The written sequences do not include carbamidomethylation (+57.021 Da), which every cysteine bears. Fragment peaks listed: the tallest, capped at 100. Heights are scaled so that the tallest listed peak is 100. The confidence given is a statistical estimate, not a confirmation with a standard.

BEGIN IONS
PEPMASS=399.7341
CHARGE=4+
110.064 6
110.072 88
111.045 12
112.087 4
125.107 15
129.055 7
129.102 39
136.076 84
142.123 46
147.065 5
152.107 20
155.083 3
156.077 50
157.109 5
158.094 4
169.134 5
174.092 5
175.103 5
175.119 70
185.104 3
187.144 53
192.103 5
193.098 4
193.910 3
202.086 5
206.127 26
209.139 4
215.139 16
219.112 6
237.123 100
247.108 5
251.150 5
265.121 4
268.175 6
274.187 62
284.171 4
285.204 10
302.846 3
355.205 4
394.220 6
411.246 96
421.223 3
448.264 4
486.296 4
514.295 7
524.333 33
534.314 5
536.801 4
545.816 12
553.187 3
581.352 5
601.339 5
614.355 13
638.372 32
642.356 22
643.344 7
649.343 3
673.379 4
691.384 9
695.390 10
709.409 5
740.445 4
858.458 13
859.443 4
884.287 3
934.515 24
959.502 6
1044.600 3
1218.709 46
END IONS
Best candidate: LTYKRPGAANLHVR, 0.99
Modifications: none
Elemental formula: C71H118N24O18
Matched intensity: 68%
Cleavages seen: 10 of 13
Measured neutral mass: 1594.907 Da
Fragment matches:
H immonium 110.072
R-NH3 immonium 112.087
Y immonium 136.076
internal PG 155.083
y1-H2O 157.109
y1-NH3 158.094
y1 175.119
a2 187.144
y3^2+ 206.127
b2 215.139
internal TY-CO 237.123
internal TY-H2O 247.108
internal LH 251.150
internal TY 265.121
y2 274.187
internal KR 285.204
y6^2+ 355.205
y3-NH3 394.220
y3 411.246
internal YKR 448.264
y4 524.333
b10^2+ 536.801
y10^2+ 545.816
y5 638.372
y12^2+ 691.384
y6 709.409
y9 934.515
y11 1218.709

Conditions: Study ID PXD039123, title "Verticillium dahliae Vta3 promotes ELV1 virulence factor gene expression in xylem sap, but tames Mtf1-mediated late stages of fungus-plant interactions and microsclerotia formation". Sample organism: Verticillium dahliae JR2. Sample details: strain: JR2; material: mycelium; medium: potato dextrose medium; time: 5 days growth; extract: GFP-Trap pull-down eluate. Digestion protease: trypsin. Spectra from Q Exactive HF. Where isotope peaks gave a fragment's charge, it was converted to its singly charged m/z.